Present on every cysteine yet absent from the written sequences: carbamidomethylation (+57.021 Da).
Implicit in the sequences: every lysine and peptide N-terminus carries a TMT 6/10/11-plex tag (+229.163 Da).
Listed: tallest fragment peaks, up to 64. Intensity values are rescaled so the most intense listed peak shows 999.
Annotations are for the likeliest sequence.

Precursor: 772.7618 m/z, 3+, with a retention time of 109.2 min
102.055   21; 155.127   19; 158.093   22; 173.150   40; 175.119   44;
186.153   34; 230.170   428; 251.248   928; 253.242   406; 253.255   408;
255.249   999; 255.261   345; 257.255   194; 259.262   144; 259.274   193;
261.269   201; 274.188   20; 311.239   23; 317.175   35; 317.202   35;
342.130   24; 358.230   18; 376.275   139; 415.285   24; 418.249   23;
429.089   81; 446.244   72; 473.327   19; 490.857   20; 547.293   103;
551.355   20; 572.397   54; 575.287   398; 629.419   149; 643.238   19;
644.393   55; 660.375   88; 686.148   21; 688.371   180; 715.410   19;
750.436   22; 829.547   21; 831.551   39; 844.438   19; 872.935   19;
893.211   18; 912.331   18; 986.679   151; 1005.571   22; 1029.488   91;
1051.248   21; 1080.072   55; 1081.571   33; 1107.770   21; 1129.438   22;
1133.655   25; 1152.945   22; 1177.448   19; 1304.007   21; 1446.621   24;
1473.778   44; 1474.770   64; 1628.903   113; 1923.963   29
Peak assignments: 376.275 y1+, 572.397 y3+, 629.419 y4+, 986.679 y5+, 551.355 y6++, 644.393 y7++, 1628.903 y10+, 317.202 b1+, 446.244 b2+, 575.287 b3+, 688.371 b4+, 1029.488 b7+, 844.438 b10++, 872.935 b11++, 1923.963 b13-NH3+, 418.249 a2+, 547.293 a3+, 660.375 a4+, 342.130 PED internal, 643.238 PEDWD internal, 102.055 Imm-E, 230.170 whole tag
What it could be:
  SEEIPEDWDKGPVK (prob. 0.99)
Monoisotopic mass: 2315.2618 Da | Explained intensity: 32% | Bonds covered: 10 of 13 | Organism: Cyprinodon variegatus | Measured neutral mass: 2315.264 Da

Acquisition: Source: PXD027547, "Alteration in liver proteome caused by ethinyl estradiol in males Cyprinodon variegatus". The origin of the sample is Cyprinodon variegatus. Digestion was done with trypsin. The peptides were measured on LTQ Orbitrap Elite.